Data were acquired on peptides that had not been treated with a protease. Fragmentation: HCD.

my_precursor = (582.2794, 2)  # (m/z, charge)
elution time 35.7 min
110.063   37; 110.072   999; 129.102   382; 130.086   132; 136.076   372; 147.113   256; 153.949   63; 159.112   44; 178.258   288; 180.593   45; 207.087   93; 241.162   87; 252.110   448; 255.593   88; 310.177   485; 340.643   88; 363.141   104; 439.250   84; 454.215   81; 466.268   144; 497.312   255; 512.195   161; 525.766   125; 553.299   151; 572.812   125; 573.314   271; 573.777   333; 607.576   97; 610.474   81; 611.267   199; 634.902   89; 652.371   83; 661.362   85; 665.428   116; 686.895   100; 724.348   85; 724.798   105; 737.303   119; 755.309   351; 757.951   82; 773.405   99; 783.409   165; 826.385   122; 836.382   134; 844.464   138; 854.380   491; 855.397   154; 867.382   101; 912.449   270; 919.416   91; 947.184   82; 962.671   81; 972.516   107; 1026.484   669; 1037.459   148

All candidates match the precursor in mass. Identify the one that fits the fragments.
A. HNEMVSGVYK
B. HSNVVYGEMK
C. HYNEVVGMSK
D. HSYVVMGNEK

Choice A, HNEMVSGVYK.

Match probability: 0.99
Ions assigned:
* 110.072 = imm H
* 129.102 = y1-H2O
* 130.086 = y1-NH3
* 136.076 = imm Y
* 147.113 = y1
* 252.110 = b2
* 310.177 = y2
* 340.643 = b6-H2O++
* 363.141 = b3-H2O
* 466.268 = y4
* 512.195 = b4
* 553.299 = y5
* 573.777 = parent-NH3++
* 611.267 = b5
* 652.371 = y6
* 737.303 = b7-H2O
* 755.309 = b7
* 783.409 = y7
* 826.385 = a8
* 836.382 = b8-H2O
* 854.380 = b8
* 912.449 = y8
* 1026.484 = y9